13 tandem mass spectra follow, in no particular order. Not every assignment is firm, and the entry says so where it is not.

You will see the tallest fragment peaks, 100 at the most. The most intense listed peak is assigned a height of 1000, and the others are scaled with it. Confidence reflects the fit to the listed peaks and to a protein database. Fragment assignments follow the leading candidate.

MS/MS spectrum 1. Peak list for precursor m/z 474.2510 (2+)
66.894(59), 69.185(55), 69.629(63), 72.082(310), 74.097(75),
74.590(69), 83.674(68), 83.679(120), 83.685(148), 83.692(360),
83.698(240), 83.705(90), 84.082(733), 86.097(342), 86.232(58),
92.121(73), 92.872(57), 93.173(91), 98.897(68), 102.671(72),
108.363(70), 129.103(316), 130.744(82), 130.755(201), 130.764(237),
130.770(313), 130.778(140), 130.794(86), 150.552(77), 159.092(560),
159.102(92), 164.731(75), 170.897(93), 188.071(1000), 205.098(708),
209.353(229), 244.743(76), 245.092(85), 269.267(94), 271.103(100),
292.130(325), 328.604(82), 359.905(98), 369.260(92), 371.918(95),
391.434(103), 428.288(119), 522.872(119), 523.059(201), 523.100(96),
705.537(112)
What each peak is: 84.082 = imm. K-NH3, 205.098 = y1, 159.092 = imm. W, 86.097 = imm. L/I, 292.130 = y2, 72.082 = imm. V, 428.288 = b4
Peptide candidates:
1) KSIVNGGSW - 70%

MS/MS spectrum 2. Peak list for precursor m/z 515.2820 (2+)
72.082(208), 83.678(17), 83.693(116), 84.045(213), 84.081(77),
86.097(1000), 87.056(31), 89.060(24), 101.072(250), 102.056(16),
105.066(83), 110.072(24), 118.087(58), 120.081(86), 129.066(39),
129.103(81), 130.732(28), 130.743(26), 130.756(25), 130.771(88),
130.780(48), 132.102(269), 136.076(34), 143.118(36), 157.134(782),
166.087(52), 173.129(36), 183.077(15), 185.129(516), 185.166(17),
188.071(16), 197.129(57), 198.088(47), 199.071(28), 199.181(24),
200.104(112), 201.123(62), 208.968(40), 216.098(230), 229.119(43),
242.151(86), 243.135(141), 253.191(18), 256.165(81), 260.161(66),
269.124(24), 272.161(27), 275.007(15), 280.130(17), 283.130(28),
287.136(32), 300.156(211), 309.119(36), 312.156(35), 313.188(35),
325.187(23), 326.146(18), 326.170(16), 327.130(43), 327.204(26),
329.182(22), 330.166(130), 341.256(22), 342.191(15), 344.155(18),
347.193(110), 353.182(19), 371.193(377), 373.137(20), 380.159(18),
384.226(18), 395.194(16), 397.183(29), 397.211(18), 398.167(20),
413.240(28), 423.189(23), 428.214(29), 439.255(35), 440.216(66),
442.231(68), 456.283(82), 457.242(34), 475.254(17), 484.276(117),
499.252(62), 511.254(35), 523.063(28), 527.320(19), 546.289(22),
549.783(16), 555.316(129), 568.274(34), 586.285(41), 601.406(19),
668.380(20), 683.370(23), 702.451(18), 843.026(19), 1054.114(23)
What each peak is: 86.097 = imm. L/I, 157.134 = a2, 185.129 = b2, 371.193 = b4, 132.102 = y1, 101.072 = imm. Q, 216.098 = internal QS, 84.045 = imm. Q-NH3, 300.156 = internal LAD, 243.135 = y2-NH3, 330.166 = y3-NH3, 555.316 = b6, 484.276 = b5, 200.104 = internal AQ, 347.193 = y3, 242.151 = y2-H2O, 456.283 = a5, 256.165 = b3, 260.161 = y2, 201.123 = internal DI-CO, 198.088 = internal QS-H2O, 229.119 = internal DI, 313.188 = internal IAQ, 457.242 = y4-H2O, 287.136 = internal AQS, 428.214 = internal DIAQ, 413.240 = internal LADI, 269.124 = internal AQS-H2O, 683.370 = b7, 546.289 = y5, 329.182 = y3-H2O, 353.182 = b4-H2O, 527.320 = a6, 326.146 = internal QSQ-H2O, 344.155 = internal QSQ, 475.254 = y4
Peptide candidates:
1) ALADIAQSQL - 99%

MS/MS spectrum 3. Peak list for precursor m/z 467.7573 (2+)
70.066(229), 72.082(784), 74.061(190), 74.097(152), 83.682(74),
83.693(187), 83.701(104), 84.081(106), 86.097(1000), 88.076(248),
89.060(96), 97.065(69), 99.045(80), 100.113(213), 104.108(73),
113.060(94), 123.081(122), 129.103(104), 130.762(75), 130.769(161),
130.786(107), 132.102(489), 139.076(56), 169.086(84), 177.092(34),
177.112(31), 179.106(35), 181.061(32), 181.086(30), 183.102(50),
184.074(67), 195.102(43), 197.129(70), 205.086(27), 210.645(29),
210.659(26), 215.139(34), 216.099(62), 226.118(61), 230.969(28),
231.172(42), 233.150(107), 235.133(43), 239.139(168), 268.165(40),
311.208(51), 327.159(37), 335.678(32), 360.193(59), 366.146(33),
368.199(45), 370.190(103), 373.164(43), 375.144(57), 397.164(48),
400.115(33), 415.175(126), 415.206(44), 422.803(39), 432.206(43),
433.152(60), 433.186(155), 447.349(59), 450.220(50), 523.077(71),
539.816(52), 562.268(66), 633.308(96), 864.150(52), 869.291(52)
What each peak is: 86.097 = imm. L/I, 72.082 = imm. V, 132.102 = y1, 70.066 = imm. P, 633.308 = b6, 562.268 = b5, 360.193 = internal PVY, 231.172 = y2, 268.165 = b3, 366.146 = internal YMA
Peptide candidates:
1) APVYMAAVL - 60%

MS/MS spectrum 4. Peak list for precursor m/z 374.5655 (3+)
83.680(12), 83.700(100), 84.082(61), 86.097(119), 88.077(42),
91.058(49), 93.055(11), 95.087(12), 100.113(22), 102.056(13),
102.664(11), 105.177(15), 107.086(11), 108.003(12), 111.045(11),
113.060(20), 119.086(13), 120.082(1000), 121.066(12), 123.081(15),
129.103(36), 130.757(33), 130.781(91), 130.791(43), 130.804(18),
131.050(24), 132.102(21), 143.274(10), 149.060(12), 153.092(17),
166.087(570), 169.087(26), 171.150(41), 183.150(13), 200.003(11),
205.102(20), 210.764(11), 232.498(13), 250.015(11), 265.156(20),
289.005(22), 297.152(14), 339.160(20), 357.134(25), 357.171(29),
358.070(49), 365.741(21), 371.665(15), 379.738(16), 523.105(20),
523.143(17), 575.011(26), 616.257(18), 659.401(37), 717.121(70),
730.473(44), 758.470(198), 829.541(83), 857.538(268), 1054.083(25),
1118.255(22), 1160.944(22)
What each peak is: 120.082 = imm. F, 166.087 = y1, 857.538 = b7, 758.470 = b6, 86.097 = imm. L/I, 829.541 = a7, 84.082 = imm. K-NH3, 730.473 = a6, 659.401 = b5, 265.156 = y2, 379.738 = b6^2
Peptide candidates:
1) KIRNFVVVF - 85%

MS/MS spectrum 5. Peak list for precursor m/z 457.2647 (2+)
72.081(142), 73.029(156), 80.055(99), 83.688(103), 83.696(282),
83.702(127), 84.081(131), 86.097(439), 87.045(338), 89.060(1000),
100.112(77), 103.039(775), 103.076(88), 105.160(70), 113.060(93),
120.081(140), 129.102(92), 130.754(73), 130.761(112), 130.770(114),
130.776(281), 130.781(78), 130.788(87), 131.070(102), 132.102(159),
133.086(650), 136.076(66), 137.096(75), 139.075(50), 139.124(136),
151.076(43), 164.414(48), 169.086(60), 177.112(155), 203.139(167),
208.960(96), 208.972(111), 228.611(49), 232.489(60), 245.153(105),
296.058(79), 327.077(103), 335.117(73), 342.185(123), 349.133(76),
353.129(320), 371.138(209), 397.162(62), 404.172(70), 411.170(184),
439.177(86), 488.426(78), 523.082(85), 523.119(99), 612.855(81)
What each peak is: no assignments
Peptide candidates: unknown

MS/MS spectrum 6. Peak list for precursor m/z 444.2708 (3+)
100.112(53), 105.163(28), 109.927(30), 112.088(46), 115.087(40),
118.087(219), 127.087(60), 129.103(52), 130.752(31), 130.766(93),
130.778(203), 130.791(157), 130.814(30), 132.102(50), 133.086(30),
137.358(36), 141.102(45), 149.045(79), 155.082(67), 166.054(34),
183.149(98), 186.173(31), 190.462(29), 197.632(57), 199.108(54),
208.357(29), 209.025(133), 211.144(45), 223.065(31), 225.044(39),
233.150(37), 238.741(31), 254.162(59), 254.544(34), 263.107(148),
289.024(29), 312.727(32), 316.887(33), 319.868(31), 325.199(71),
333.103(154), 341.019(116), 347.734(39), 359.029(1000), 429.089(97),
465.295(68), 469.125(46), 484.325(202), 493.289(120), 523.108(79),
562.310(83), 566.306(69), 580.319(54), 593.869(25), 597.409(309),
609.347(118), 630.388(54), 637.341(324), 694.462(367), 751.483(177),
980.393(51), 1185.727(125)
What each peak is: 694.462 = y6, 637.341 = b7, 597.409 = y5, 118.087 = y1, 484.325 = y4, 751.483 = y7, 493.289 = b5, 609.347 = a7, 562.310 = b6-H2O, 325.199 = b3, 566.306 = internal PRPASG, 465.295 = a5, 580.319 = b6, 630.388 = y12^2, 112.088 = imm. R-NH3, 141.102 = a2, 347.734 = y6^2
Peptide candidates:
1) APRPASGPIRPIV - 99%

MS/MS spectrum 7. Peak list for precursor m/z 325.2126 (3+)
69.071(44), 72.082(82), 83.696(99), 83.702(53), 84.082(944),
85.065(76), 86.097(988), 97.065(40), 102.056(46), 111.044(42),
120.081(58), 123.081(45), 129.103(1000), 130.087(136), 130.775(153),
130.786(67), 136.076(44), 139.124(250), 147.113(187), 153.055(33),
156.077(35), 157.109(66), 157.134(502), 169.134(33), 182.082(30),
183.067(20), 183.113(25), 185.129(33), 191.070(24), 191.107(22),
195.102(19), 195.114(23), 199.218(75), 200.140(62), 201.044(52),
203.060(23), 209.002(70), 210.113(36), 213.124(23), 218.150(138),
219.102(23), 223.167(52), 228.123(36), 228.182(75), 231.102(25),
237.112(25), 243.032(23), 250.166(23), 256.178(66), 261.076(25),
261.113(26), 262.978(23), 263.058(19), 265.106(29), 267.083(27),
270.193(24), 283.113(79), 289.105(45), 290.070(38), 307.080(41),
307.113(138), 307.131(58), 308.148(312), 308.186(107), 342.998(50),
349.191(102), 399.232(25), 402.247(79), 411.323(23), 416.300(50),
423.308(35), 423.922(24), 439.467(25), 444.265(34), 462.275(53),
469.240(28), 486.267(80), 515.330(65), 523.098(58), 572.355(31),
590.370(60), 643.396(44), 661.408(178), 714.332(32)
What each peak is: 129.103 = y1-H2O, 86.097 = imm. L/I, 84.082 = imm. K-NH3, 157.134 = a2, 147.113 = y1, 661.408 = y6, 218.150 = y2, 130.087 = y1-NH3, 349.191 = y3, 200.140 = y2-H2O, 590.370 = y5, 462.275 = y4, 444.265 = y4-H2O, 185.129 = b2
Peptide candidates:
1) AIKAKIMAK - 99%

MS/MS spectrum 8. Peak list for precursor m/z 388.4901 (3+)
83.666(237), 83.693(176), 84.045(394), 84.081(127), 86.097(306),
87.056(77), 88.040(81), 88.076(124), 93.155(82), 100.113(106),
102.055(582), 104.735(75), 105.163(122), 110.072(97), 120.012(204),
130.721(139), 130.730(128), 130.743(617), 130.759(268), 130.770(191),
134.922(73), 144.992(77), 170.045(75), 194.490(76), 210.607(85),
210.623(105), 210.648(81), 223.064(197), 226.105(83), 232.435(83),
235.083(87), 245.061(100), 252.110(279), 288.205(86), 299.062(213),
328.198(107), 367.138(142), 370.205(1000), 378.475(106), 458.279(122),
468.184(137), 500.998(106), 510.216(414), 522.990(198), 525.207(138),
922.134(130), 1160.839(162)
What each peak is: no assignments
Peptide candidates: no peptide assigned

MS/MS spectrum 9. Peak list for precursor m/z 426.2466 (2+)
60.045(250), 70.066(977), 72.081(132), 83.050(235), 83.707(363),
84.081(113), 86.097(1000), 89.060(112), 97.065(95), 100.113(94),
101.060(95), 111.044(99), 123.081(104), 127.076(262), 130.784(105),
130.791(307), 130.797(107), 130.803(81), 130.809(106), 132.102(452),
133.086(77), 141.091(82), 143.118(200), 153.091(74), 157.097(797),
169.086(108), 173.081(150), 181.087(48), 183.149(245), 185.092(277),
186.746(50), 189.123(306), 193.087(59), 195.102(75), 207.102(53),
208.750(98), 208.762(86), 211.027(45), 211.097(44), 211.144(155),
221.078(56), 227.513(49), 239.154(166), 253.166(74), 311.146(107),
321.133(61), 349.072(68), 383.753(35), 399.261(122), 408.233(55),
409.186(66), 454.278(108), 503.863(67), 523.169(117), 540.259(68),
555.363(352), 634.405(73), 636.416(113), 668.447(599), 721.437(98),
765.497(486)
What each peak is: no assignments
Peptide candidates: no reliable match

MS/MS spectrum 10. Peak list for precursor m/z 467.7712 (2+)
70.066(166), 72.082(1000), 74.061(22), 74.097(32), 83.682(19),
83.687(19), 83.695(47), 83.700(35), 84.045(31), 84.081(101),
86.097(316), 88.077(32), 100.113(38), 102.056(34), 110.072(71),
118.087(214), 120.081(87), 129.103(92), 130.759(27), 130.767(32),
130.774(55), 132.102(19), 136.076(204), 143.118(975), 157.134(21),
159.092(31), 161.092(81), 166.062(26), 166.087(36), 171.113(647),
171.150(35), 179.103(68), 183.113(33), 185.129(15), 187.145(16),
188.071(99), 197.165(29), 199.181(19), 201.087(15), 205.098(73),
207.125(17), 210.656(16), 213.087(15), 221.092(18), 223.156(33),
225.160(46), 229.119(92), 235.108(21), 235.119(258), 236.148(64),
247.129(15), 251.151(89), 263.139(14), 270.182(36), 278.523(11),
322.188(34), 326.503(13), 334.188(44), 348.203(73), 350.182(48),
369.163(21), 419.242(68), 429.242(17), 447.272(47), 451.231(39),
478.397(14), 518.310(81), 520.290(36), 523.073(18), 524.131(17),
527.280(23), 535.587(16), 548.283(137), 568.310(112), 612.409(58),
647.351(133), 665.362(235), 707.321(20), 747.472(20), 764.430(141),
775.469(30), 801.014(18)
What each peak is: 72.082 = imm. V, 143.118 = a2, 171.113 = b2, 86.097 = imm. L/I, 235.119 = internal PH, 665.362 = y6, 118.087 = y1, 70.066 = imm. P, 764.430 = y7, 548.283 = internal PHLAE, 647.351 = y6-H2O, 568.310 = y5, 229.119 = y2-H2O, 251.151 = internal HL, 348.203 = internal PHL, 110.072 = imm. H, 419.242 = internal PHLA, 447.272 = internal VPHL, 334.188 = internal VPH, 451.231 = internal HLAE, 270.182 = b3, 102.056 = imm. E, 322.188 = internal HLA, 223.156 = internal HL-CO, 84.045 = imm. E-H2O, 157.134 = internal LA-CO, 207.125 = internal PH-CO, 247.129 = y2, 201.087 = internal AE, 185.129 = internal LA
Peptide candidates:
1) AVVPHLAEV - 80%

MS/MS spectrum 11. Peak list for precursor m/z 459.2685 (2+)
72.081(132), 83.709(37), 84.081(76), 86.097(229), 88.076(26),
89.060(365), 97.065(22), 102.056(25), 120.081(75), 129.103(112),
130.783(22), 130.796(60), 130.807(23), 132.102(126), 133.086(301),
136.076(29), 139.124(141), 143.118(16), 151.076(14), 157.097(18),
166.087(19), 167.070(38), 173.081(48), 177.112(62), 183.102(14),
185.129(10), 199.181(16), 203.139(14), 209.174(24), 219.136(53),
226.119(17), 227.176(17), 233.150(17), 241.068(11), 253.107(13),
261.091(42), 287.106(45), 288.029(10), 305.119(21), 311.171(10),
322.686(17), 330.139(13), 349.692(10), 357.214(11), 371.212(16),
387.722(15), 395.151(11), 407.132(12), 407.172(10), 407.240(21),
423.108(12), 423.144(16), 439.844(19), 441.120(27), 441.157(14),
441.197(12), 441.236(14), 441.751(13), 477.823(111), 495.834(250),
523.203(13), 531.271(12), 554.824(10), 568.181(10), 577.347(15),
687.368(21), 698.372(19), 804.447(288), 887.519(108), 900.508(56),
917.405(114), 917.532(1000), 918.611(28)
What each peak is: no assignments
Peptide candidates: none found

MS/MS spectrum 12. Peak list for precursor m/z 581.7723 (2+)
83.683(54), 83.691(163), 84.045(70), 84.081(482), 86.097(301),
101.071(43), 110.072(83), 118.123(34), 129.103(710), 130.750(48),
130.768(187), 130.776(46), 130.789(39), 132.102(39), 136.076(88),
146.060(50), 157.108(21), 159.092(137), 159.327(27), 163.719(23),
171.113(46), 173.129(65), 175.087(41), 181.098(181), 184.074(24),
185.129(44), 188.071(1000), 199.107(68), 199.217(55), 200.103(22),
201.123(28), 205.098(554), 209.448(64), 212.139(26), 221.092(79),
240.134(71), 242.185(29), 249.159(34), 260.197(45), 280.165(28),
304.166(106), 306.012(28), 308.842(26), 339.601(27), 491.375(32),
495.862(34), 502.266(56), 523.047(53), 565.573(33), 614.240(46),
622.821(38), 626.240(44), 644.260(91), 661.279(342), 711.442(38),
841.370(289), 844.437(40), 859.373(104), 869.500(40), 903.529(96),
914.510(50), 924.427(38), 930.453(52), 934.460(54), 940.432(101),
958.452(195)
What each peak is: 205.098 = y1, 84.081 = imm. K-NH3, 661.279 = b6, 841.370 = b8-H2O, 958.452 = b9, 159.092 = imm. W, 304.166 = y2, 859.373 = b8, 940.432 = b9-H2O, 644.260 = b6-NH3, 84.045 = imm. Q-NH3, 199.107 = b2-NH3, 502.266 = y4, 930.453 = a9, 101.071 = imm. Q
Peptide candidates:
1) KSDDSQPTVW - 80%

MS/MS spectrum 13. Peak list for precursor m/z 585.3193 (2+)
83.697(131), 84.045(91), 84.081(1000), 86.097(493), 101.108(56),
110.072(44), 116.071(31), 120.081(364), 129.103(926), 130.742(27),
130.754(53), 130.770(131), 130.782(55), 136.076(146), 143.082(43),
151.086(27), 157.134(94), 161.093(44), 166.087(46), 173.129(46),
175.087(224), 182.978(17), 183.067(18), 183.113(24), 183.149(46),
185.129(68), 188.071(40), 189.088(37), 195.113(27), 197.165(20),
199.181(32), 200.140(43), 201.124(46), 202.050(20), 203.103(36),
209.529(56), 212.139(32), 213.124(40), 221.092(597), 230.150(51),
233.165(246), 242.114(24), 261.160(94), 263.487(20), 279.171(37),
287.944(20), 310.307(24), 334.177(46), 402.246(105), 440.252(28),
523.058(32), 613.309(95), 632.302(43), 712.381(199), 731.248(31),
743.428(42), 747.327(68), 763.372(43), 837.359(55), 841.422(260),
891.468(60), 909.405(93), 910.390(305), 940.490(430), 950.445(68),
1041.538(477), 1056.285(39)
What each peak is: 84.081 = imm. K-NH3, 1041.538 = y9, 940.490 = y8, 120.081 = imm. F, 841.422 = y7, 712.381 = y6, 136.076 = imm. Y, 613.309 = y5, 84.045 = imm. E-H2O, 101.108 = a1, 230.150 = b2, 166.087 = y1, 213.124 = b2-NH3, 279.171 = b5^2, 212.139 = b2-H2O, 440.252 = b4-H2O
Peptide candidates:
1) KTVEVGRAYF - 99%

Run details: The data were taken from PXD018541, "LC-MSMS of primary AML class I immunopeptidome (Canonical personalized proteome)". organism=Homo sapiens. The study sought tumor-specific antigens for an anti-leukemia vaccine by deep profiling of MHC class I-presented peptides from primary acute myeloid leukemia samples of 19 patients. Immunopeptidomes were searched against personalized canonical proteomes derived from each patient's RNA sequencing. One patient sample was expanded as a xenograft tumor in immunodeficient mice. No protease digestion was performed before the peptides were measured. Acquisition instrument: Q Exactive HF.